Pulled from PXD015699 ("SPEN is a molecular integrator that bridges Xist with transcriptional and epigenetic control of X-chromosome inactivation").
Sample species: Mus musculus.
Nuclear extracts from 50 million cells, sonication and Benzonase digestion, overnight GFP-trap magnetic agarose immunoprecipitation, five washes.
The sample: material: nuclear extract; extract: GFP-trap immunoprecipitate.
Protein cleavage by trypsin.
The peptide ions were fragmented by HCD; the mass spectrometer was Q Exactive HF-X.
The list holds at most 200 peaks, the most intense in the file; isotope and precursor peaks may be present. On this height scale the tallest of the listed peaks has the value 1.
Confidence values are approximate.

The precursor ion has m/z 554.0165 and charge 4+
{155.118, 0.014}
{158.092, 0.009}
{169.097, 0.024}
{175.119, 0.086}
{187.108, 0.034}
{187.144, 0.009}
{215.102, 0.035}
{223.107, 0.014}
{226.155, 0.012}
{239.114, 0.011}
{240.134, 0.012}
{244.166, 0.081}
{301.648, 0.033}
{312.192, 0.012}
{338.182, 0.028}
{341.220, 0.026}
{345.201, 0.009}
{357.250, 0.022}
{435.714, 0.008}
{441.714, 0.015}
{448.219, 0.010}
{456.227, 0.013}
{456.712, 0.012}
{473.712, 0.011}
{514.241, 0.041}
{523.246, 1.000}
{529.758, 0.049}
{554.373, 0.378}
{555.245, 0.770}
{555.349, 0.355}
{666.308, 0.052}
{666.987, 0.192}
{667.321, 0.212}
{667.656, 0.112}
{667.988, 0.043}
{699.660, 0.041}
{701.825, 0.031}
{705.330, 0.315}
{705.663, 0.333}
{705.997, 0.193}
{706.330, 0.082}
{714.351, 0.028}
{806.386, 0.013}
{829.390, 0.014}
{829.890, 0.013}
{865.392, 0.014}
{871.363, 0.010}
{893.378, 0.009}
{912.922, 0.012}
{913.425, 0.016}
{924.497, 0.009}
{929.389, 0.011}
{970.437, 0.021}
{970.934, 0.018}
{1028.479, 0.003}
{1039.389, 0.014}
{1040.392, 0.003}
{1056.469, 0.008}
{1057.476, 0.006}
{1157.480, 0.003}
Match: VDANRTGPAGSEYRHPGASDR
Confidence: very strong
Modifications: none
Molecular formula: C90H141N33O33
Theoretical neutral mass: 2212.0370 Da
Error: -0.0 ppm
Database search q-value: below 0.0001
Protein: Pleiotropic regulator 1 (Plrg1, Q922V4)
Organism: Mus musculus
Measured neutral mass: 2212.037 Da
Residues whose order the peaks leave open: A3-R5, T6-G7, G10-E12, Y13-H15, P16-G17, A18-D20
Peak assignments:
y1-NH3: 158.092
y1: 175.119
a2: 187.108
b2: 215.102
y6^2: 301.648
y4: 448.219
y9^2: 529.758
y12^2: 666.308
y19^3: 666.987
y19^3 isotope: 667.321
y19^3 2nd isotope: 667.656
y19^3 3rd isotope: 667.988
y13^2: 701.825
y20^3: 705.330
y20^3 isotope: 705.663
y20^3 2nd isotope: 705.997
y20^3 3rd isotope: 706.330
b7: 714.351
b15^2: 806.386
y16^2: 829.390
y16^2 isotope: 829.890